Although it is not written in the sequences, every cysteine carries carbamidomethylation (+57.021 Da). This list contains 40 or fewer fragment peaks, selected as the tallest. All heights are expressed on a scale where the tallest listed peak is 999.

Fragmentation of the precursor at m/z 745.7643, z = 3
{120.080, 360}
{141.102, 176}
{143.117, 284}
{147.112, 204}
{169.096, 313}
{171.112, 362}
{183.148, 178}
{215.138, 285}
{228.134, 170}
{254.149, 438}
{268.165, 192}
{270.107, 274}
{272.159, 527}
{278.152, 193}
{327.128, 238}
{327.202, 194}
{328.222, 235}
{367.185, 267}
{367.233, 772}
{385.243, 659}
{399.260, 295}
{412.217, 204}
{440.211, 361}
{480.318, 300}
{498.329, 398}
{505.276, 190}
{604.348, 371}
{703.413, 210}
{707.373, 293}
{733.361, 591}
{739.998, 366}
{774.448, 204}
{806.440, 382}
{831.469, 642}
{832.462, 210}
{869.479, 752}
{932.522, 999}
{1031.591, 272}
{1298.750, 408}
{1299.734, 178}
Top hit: AVTLLPGDGIGPLVTGAVVQVMK - 0.99
Calculated mass: 2234.2708 Da | Backbone bonds with an ion: 14 of 22 | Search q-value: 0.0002 | Protein match: Isopropylmalate dehydrogenase-like domain-containing protein (AXG93_1913s1520, A0A176WIK8) | Residues: 61-83 | Measured neutral mass: 2234.271 Da
Fragment ions: 143.12 a2; 147.11 y1; 171.11 b2; 215.14 internal TL; 228.13 internal VQ; 254.15 b3-H2O; 268.17 internal LPG; 270.11 internal PGD; 272.16 b3; 278.15 y2; 327.13 internal PGDG; 327.20 internal VVQ; 328.22 internal TLL; 367.23 b4-H2O; 385.24 b4; 440.21 internal PGDGI; 480.32 b5-H2O; 498.33 b5; 505.28 y4; 604.35 y5; 703.41 y6; 774.45 y7; 806.44 b9-H2O; 831.47 y8; 869.48 y18++; 932.52 y9; 1031.59 y10; 1298.75 y13

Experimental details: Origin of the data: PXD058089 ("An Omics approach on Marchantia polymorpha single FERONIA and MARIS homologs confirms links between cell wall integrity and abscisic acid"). Source organism: Marchantia polymorpha. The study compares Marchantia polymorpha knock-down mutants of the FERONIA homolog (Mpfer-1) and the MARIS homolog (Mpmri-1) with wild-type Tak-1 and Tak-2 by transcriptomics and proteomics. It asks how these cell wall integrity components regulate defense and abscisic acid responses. Conditions of this sample: run type: fraction series; material: thallus with rhizoids; pooled conditions: Tak-1, Tak-2, Mpfer-1, Mpmri-1; extract: strong cation exchange fractionation; fraction: SCX fraction 7. Proteins were subjected to digestion with trypsin. Mass spectrometer Q Exactive Plus, fragmentation HCD.